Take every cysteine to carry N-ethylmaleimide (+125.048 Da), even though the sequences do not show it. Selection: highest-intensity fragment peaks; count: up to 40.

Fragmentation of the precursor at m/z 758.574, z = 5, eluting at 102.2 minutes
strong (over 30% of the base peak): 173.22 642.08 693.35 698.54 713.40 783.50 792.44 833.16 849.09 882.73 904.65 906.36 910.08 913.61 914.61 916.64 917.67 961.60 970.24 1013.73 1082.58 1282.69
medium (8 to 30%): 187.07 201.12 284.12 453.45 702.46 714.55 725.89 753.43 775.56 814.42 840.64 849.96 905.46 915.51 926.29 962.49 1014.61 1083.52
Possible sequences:
* HVGDLGNVTADKDGVADVSIEDSVISLSGDHCIIGR (confidence 90%)
Molecular formula: C159H258N46O59S; Calculated mass: 3787.8323 Da; Matched intensity: 50%; Bonds covered: 10 of 35; Neutral mass: 3787.834 Da; Order taken from the database: H1-N7, T9-D17, D22-I25, S26-L27, S28-I33, I34-R36
Annotated peaks:
y3(2+)	173.22
y11(2+)	642.08
b7	693.35
b21(3+) or y12(2+)	698.54
b16(2+) or b8-NH3	775.56
b8	792.44
b17(2+)	833.16
y15(2+)	849.09
b18(2+)	882.73
y16(2+)	913.61
b19(2+)	926.29
y17(2+)	970.24
y18(2+)	1013.73
y9	1082.58
y9 isotope	1083.52
y11	1282.69

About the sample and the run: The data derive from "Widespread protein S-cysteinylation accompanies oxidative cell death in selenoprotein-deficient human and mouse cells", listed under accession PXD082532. The study's record names Homo sapiens and Mus musculus. Sample details: extract: in-gel tryptic digest. Digestion of the proteins employed trypsin. How were the spectra acquired? On Orbitrap Fusion Lumos, using HCD. Fragment tolerance: 0.5 m/z.